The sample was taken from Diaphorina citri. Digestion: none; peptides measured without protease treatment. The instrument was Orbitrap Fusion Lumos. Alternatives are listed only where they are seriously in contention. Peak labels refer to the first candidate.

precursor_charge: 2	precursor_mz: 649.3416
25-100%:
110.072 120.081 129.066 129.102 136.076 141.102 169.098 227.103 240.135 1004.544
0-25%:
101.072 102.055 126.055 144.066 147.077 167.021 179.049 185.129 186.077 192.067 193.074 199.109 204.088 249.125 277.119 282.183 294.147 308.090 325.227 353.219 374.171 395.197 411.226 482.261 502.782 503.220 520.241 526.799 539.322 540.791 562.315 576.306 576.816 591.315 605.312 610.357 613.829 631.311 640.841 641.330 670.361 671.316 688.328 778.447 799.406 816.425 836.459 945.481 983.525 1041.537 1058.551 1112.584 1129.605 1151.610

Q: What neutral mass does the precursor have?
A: Take the m/z, subtract 1.00728, multiply what remains by 2, and you get 1296.669 Da.

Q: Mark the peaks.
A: 169.098 b2, 240.135 b3, 120.081 imm. F, 141.102 a2, 129.066 y1-H2O, 1004.544 b10, 227.103 int PE, 102.055 imm. E, 277.119 int EF, 482.261 b5, 778.447 b8, 520.241 y4, 605.312 y11-NH3²⁺, 610.357 b6, 353.219 b4, 1058.551 y9, 1151.610 b11, 688.328 y6, 576.306 b11²⁺, 374.171 int PEF, 640.841 precursor-NH3²⁺, 1129.605 y10, 799.406 y7-NH3, 199.109 int PE-CO, 325.227 a4, 282.183 int PAL, 945.481 y8, 294.147 y2, 613.829 y11²⁺, 249.125 int EF-CO, 816.425 y7, 395.197 int PAPE, 147.077 y1, 502.782 b10²⁺, 539.322 int PALEK, 411.226 int PALE, 185.129 int AL, 1041.537 y9-NH3

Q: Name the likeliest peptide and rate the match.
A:
* APALEKPAPEFE-[-0.9840], probability 99%

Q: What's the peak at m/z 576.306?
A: What appears at m/z 576.306 is b11²⁺, namely the first 11 residues (APALEKPAPEF), charge 2+.

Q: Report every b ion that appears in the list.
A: b2, b3, b4, b5, b6, b8, b10 and b11.

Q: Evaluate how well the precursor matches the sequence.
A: The deviation from the calculated m/z of 649.3430 is -2.1 ppm.